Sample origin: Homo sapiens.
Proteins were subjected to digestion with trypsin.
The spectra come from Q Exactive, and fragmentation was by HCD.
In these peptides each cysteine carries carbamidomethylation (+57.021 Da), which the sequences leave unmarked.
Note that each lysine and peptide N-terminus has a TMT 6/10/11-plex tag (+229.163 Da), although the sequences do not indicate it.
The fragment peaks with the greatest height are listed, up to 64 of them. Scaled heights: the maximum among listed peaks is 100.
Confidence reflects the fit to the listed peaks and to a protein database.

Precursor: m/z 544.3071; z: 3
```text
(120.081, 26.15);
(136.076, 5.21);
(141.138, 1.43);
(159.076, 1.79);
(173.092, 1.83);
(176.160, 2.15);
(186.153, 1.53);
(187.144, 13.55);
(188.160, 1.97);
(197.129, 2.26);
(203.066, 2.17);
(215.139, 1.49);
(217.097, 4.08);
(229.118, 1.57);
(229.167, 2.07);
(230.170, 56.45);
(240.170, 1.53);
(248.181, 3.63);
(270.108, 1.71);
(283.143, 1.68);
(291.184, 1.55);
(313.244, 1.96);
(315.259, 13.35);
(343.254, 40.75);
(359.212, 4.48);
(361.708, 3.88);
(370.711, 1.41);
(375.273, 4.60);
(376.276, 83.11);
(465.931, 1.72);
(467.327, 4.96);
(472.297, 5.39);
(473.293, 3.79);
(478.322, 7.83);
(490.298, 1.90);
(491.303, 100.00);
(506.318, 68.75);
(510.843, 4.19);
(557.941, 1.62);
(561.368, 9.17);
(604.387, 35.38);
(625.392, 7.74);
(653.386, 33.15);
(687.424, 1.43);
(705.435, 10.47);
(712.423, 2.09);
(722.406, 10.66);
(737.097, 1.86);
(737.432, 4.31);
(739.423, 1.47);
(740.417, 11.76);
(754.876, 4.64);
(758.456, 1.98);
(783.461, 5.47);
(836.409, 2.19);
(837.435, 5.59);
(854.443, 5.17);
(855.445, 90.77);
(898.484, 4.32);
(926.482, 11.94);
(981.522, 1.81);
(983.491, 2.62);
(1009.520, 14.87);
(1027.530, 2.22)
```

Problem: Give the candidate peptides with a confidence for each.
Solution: LYFSDATLDK
P(correct): 0.99

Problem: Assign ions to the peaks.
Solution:
Imm-F 120.081
Imm-Y 136.076
int(AT) 173.092
int(TL-28) 187.144
int(TL-18) 197.129
int(SD) 203.066
int(TL) 215.139
int(LD) 229.118
cleaved tag 230.170
a1 315.259
b1 343.254
y1 376.276
y2-18 473.293
a2 478.322
y2 491.303
b2 506.318
y3 604.387
a3 625.392
b3 653.386
y4-18 687.424
y4 705.435
a4 712.423
b4-18 722.406
b4 740.417
y5-18 758.456
b5-18 837.435
b5 855.445
a6 898.484
b6 926.482
b7-18 1009.520
b7 1027.530

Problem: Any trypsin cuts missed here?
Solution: The peptide contains none.

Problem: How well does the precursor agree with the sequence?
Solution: m/z calculated: 544.3079. Resulting error: -1.5 ppm.

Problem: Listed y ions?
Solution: y1, y2, y3 and y4.